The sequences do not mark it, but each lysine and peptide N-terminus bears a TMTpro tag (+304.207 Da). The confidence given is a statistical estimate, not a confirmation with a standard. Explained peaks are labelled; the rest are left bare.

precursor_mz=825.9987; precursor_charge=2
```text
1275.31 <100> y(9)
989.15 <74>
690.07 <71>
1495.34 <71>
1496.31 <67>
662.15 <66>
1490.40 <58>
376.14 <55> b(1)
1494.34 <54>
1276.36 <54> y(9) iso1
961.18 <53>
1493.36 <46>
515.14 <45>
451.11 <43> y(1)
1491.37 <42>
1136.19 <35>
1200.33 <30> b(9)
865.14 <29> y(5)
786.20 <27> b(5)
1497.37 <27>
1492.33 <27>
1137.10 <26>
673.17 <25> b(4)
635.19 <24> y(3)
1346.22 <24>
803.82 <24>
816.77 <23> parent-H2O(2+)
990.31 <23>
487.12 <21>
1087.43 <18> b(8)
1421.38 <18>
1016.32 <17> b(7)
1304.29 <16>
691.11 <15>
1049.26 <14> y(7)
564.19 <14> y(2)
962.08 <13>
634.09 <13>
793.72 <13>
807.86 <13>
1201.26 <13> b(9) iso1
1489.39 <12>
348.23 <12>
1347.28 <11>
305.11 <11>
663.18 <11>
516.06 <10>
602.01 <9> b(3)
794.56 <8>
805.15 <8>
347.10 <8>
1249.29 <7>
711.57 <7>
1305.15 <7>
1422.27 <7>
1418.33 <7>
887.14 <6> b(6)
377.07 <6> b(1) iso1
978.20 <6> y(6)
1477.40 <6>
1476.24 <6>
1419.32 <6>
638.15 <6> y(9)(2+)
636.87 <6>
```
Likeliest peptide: APEAITEALK
Reliability: 99%
Mods: only the fixed ones; Molecular formula: C62[13C]14H129N13[15N]4O22; Theoretical neutral mass: 1649.9849 Da; Share of listed intensity explained: 32%; Cleavages seen: 8 of 9; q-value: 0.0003; Order not fixed by the main ion series: P2-E3

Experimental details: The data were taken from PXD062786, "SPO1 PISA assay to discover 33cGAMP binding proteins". This sample is of Bacillus phage SPO1 origin. The digest was prepared with trypsin. The peptide ions were fragmented by CID; the mass spectrometer was Orbitrap Eclipse. MS2 resolution: low (0.5 m/z tolerance).